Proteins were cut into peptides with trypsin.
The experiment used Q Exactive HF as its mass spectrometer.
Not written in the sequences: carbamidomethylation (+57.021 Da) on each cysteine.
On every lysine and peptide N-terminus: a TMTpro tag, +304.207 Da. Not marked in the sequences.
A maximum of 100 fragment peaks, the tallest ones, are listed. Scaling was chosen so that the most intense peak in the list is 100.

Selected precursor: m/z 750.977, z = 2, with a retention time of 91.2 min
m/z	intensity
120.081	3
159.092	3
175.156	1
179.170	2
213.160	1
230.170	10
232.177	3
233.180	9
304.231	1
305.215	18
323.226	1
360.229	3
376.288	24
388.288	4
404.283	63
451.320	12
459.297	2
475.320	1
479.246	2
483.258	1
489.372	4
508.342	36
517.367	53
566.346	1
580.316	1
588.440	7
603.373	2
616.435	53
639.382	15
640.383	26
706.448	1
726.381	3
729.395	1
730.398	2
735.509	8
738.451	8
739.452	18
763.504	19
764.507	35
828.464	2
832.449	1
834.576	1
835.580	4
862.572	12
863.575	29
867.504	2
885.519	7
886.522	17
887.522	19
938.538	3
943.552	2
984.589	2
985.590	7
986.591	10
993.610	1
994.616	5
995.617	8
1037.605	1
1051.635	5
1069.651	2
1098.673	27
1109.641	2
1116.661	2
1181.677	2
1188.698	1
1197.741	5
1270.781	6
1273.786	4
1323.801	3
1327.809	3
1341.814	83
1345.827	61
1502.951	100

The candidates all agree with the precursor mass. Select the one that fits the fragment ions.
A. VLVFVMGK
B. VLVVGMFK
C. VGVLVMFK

Answer: A
A count of matched b and y ions gives 12 for A, 6 for B and 2 for C.

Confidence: 99%
Matched peaks:
- y1, 451.320
- y2, 508.342
- y3, 639.382
- y4, 738.451
- y5, 885.519
- y6, 984.589
- b1, 404.283
- b2, 517.367
- b3, 616.435
- b4, 763.504
- b5, 862.572
- b6, 993.610
- a1, 376.288
- a2, 489.372
- a3, 588.440
- a4, 735.509
- a5, 834.576
- int. LVF, 360.229
- int. LVFV, 459.297
- imm(F), 120.081
- intact tag, 305.215